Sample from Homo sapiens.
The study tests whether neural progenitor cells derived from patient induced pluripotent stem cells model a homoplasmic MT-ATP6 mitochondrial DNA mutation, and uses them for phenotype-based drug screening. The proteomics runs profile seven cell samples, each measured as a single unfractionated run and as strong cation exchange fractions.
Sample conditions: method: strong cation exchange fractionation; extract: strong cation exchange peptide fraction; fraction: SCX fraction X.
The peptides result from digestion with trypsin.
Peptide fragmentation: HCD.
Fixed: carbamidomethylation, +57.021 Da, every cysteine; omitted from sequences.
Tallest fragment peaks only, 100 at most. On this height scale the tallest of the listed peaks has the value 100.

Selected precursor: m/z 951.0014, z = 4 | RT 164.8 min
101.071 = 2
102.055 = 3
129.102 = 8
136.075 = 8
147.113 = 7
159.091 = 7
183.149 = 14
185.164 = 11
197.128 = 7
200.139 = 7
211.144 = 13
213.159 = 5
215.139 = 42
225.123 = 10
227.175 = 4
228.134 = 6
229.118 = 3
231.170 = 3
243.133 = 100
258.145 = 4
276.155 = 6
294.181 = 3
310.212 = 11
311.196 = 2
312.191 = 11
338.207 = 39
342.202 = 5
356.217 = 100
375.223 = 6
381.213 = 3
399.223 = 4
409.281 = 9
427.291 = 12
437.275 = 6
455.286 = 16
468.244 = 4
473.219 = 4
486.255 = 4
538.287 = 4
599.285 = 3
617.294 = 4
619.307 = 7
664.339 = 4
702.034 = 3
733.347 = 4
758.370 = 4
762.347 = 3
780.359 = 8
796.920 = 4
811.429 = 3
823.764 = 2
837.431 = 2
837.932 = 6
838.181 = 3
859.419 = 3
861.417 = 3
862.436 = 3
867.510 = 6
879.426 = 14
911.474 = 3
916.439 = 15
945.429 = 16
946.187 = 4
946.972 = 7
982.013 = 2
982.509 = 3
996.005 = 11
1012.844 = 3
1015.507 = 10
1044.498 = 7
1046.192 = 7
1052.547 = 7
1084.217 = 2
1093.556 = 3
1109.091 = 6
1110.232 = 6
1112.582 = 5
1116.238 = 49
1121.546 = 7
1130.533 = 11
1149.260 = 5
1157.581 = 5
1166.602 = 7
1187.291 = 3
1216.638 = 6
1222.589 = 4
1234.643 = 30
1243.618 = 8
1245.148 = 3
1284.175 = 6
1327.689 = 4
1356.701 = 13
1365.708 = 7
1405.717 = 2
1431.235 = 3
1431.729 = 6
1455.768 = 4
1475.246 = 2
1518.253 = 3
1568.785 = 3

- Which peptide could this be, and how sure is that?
  #1 ELLVPLTSSMYVPGKLHDVEHVLIDVGTGYYVEK [secure]

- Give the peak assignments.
  102.055 -> a1+, 129.102 -> y1-H2O+, 136.075 -> Y immonium, 147.113 -> y1+, 183.149 -> internal-PL-CO, 185.164 -> internal-LV-CO, 197.128 -> internal-VP, 211.144 -> internal-PL, 213.159 -> internal-LV, 215.139 -> a2+, 225.123 -> b2-H2O+, 227.175 -> internal-LL, 229.118 -> internal-VE, 243.133 -> b2+, 258.145 -> y2-H2O+, 276.155 -> y2+, 294.181 -> internal-PLT-H2O, 310.212 -> internal-LVP, 312.191 -> internal-PLT, 338.207 -> b3-H2O+, 342.202 -> internal-LID, 356.217 -> b3+, 375.223 -> y3+, 399.223 -> internal-PLTS, 427.291 -> a4+, 437.275 -> b4-H2O+, 455.286 -> b4+, 486.255 -> internal-PLTSS, 538.287 -> y4+, 617.294 -> internal-PLTSSM, 758.370 -> y6+, 796.920 -> y14++, 859.419 -> y7+, 916.439 -> y8+, 982.013 -> b18-H2O++, 982.509 -> b18-NH3++, 1015.507 -> y9+, 1046.192 -> y28+++, 1093.556 -> y19++, 1116.238 -> y30+++, 1130.533 -> y10+, 1149.260 -> y31+++, 1234.643 -> b11+, 1243.618 -> y11+, 1284.175 -> y23++, 1356.701 -> y12+, 1365.708 -> y24++, 1431.235 -> y25++, 1431.729 -> y25++ iso1, 1455.768 -> y13+, 1518.253 -> y27++, 1568.785 -> y28++

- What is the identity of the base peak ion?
  m/z 243.133 is b2+: the first 2 residues (EL), charge 1+.

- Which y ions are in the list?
  y1, y2, y3, y4, y6, y7, y8, y9, y10, y11, y12, y13, y14, y19, y23, y24, y25, y27, y28, y30 and y31.

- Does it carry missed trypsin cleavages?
  The enzyme failed to cut after K15, giving a count of 1.